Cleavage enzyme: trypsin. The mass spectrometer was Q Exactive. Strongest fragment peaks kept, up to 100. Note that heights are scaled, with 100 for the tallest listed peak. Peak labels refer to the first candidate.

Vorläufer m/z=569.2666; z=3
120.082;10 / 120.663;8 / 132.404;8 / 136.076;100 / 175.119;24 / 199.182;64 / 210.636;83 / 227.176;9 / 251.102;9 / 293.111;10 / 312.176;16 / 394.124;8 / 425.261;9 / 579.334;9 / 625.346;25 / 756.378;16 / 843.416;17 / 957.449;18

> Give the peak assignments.
136.08 imm. Y, 199.18 a2, 625.35 y5, 175.12 y1, 957.45 y8, 843.42 y7, 312.18 y2, 756.38 y6, 293.11 internal-YE, 227.18 b2, 425.26 y3, 394.12 internal-DDY

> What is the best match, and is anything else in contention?
LLDDYENSMAELHR
Conf.: near certain
Other candidates: none